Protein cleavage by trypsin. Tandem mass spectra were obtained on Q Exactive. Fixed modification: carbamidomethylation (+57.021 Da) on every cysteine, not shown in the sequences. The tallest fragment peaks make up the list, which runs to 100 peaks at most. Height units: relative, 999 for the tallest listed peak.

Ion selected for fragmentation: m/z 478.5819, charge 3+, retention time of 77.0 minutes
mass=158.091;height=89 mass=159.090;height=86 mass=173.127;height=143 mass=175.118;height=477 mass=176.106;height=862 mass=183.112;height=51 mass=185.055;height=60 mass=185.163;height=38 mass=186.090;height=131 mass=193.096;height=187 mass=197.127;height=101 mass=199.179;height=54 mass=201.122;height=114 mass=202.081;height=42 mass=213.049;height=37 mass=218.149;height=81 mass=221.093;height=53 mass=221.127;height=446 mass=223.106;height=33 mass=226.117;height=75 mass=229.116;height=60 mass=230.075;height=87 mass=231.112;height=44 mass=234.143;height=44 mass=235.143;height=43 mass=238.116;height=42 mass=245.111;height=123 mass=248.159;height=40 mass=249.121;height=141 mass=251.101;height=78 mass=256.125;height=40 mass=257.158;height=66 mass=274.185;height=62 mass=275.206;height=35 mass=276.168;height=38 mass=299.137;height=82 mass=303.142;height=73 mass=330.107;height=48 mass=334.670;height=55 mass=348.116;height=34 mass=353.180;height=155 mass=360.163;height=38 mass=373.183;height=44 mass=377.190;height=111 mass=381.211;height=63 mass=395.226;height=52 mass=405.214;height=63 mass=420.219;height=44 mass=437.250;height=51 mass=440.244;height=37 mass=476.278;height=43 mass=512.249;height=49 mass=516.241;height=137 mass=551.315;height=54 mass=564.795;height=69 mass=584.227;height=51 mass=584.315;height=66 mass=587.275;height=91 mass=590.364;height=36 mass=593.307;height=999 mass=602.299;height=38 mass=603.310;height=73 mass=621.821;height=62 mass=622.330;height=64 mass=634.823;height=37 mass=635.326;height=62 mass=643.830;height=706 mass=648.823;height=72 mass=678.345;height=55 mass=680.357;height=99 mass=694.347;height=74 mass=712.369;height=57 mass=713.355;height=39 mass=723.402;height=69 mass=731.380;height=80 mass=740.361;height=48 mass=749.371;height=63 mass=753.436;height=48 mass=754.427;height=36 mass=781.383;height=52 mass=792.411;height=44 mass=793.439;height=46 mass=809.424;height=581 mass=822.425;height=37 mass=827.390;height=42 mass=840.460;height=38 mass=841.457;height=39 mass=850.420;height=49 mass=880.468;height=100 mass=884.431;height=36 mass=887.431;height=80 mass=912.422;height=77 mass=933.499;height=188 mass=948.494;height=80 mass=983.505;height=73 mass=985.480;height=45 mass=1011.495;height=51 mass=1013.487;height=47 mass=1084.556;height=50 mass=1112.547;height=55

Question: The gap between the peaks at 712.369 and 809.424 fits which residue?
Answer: Gap of 97.055 observed, consistent with residue mass 97.053 for proline (P).

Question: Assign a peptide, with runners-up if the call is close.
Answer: FTGYRPQFYVR [0.99]

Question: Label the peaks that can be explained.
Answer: y1-NH3 (158.091) | y1 (175.118) | a2 (221.127) | PQ internal (226.117) | b2-H2O (231.112) | b2 (249.121) | y2-NH3 (257.158) | y2 (274.185) | PQF internal (373.183) | GYR internal (377.190) | y6^2+ (405.214) | y3-NH3 (420.219) | y3 (437.250) | y8^2+ (564.795) | y4 (584.315) | y9^2+ (593.307) | y10-H2O^2+ (634.823) | y10^2+ (643.830) | y5 (712.369) | y6 (809.424) | b7 (850.420) | y7-NH3 (948.494)

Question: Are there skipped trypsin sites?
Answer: No, none.

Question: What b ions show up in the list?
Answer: b2 and b7.